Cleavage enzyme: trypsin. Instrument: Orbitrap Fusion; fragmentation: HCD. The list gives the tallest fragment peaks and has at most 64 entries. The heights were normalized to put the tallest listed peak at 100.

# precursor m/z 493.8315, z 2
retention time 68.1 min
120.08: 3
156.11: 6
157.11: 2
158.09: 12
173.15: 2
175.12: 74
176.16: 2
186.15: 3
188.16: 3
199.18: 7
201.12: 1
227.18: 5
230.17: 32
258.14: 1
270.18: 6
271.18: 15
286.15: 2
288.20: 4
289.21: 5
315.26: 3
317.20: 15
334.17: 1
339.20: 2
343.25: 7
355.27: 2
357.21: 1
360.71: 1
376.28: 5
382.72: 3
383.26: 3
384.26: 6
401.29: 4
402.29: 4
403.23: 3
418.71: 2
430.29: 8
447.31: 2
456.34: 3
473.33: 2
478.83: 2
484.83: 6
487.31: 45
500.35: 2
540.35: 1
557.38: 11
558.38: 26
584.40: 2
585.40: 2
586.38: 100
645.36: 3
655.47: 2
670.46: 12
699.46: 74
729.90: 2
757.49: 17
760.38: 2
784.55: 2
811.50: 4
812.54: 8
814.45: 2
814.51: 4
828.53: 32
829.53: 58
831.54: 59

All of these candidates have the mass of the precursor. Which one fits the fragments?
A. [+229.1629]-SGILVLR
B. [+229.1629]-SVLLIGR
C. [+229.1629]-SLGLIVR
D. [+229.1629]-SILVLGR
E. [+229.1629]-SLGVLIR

E fits best.

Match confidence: 99%
Peak annotations:
175.12 → y1
288.20 → y2
401.29 → y3
500.35 → y4
557.38 → y5
670.46 → y6
317.20 → b1
430.29 → b2
487.31 → b3
586.38 → b4
699.46 → b5
812.54 → b6
157.11 → y1-H2O
158.09 → y1-NH3
271.18 → y2-NH3
384.26 → y3-NH3
540.35 → y5-NH3
289.21 → a1
402.29 → a2
558.38 → a4
784.55 → a6
484.83 → precursor-H2O++
199.18 → internal LI-CO
227.18 → internal LI
270.18 → internal LGV
383.26 → internal LGVL
230.17 → intact tag